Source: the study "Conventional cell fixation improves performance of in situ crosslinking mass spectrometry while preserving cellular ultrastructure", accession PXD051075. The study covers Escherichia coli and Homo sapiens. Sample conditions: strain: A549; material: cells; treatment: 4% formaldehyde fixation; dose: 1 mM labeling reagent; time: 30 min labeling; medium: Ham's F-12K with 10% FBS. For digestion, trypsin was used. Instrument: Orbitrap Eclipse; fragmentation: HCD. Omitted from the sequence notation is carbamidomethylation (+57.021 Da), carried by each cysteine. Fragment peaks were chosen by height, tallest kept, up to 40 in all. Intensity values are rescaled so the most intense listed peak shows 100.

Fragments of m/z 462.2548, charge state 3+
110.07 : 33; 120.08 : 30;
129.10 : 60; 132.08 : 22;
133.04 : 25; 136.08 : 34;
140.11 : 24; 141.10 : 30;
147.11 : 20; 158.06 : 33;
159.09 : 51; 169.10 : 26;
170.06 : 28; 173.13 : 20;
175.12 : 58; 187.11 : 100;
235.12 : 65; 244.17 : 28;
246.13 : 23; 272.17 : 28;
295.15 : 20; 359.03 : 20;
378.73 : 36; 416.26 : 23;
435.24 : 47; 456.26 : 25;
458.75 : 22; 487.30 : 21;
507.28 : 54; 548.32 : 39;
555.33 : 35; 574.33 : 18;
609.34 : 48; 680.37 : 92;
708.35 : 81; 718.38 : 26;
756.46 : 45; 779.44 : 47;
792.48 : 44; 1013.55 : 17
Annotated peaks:
m/z 110.07: imm H
m/z 120.08: imm F
m/z 159.09: imm W
m/z 175.12: y1
m/z 295.15: b5-NH3^2+
m/z 458.75: y8^2+
m/z 507.28: y9^2+
m/z 609.34: y5
m/z 680.37: y6
m/z 779.44: y7
m/z 1013.55: y9
Likeliest peptide: WGKPHVASLSFR (high)
Elemental formula: C65H97N19O15
Error: +1.0 ppm
Explained intensity: 31%
Cleavages seen: 6 of 11
Neutral mass: 1383.743 Da
Order not shown by the fragments: W1-K3, S8-F11
Probable co-eluting peptide: KPMVVLGSSALQR [z=3] - y3 416.26, b4 456.26, y4 487.30, b5 555.33, y5 574.33, y7 718.38